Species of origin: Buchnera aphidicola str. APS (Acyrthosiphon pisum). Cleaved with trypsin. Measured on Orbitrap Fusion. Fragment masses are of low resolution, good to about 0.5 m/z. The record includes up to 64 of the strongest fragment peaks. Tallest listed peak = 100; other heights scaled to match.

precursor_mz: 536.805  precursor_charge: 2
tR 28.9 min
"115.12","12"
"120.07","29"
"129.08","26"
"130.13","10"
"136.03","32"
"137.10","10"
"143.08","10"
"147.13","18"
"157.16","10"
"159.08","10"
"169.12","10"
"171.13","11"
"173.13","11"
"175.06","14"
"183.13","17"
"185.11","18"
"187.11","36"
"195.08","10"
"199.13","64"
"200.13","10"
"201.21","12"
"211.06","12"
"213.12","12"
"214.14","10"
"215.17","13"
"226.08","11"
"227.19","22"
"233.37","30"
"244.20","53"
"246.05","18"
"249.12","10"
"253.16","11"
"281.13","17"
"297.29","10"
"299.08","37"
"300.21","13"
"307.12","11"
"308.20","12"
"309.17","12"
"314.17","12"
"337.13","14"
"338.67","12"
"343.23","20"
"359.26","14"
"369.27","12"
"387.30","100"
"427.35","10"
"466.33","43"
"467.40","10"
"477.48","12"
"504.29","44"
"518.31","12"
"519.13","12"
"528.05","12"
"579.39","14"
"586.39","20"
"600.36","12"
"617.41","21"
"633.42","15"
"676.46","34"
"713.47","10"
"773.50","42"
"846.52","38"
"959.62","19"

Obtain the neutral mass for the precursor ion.
From (m/z − 1.00728) × 2 we get 1071.595 Da.

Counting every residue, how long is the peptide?
It contains 9 residues.

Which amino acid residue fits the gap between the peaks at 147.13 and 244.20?
The gap comes to 97.07. The residue that fits is proline (P), residue mass 97.05.

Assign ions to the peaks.
136.03 immonium Y; 147.13 y1; 199.13 a2; 227.19 b2; 244.20 y2; 309.17 y5^2; 504.29 y4; 528.05 p-18^2; 600.36 y5-17; 617.41 y5; 846.52 y7; 959.62 y8

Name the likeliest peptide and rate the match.
IINDIPYPK
Reliability: 0.99

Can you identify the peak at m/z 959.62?
m/z: 959.62 | Ion: y8 | Description: the last 8 residues (INDIPYPK), charge 1+